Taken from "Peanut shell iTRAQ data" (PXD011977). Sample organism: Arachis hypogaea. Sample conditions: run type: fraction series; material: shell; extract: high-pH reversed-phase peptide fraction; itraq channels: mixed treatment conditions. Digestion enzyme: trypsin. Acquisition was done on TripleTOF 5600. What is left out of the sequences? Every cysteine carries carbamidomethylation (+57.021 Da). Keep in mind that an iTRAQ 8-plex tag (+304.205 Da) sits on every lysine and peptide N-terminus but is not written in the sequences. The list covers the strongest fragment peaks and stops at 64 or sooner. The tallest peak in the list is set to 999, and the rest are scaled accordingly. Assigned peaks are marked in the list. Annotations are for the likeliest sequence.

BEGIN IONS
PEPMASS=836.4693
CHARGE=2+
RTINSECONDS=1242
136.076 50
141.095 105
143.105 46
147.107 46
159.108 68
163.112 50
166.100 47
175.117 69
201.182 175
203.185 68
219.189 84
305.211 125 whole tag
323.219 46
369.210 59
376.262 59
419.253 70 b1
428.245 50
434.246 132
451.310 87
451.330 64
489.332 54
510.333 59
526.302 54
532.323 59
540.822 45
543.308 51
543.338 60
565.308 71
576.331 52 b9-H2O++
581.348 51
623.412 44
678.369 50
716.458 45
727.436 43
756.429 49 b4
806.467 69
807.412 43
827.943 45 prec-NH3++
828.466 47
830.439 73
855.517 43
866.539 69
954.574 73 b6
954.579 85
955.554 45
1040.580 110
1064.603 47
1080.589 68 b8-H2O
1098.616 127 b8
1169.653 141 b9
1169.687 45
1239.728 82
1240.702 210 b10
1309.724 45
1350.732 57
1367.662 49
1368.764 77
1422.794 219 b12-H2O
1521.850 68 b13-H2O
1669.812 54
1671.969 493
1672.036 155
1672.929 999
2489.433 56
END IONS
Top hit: NLHSVVSGAALSVN (90%)
Formula: C65[13C]7H122N21[15N]O23
Monoisotopic mass: 1670.9258 Da
Precursor mass error: -1.1 ppm
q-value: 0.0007
From protein: Uncharacterized protein (Ahy_A04g021414, A0A445DKA3)
Position in protein: 548-561
Order not fixed by the main ion series: L2-S4, S7-G8, L11-N14